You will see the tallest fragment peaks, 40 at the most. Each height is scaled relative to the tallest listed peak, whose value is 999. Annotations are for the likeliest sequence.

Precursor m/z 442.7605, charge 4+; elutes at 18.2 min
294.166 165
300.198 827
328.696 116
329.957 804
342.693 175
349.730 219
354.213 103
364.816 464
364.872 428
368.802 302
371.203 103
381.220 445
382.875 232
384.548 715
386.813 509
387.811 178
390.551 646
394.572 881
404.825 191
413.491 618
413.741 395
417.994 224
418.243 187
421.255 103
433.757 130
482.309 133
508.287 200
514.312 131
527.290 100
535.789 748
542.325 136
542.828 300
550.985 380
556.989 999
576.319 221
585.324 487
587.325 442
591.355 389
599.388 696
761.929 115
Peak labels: 294.17 = b6++, 300.20 = y5++, 342.69 = b7++, 349.73 = y6++, 354.21 = internal-PQK, 371.20 = b8++, 390.55 = b13+++, 394.57 = y12+++, 482.31 = internal-PQKK, 508.29 = b16+++, 514.31 = y10++, 535.79 = b12++, 542.83 = y11++, 550.99 = b17+++, 576.32 = b13-H2O++, 585.32 = b13++, 587.33 = b6, 591.36 = y12++, 599.39 = y5, 761.93 = b16++
Sequences that fit:
1. SGKRSAPGGGSKVPQKKV: very likely
Modifications: none
Elemental formula: C75H134N26O23
Theoretical neutral mass: 1767.0115 Da
Matched intensity: 50%
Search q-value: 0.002
Source protein: Nucleophosmin (NPM1, P06748)
Taxon: Homo sapiens
Observed mass: 1767.013 Da

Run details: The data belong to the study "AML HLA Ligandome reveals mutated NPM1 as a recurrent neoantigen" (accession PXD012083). The biological material was derived from Homo sapiens. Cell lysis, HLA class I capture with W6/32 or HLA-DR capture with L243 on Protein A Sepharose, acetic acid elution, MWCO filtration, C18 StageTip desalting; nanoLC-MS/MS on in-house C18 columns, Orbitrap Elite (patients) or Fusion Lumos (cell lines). No protease was added before measurement. Fragmentation = CID.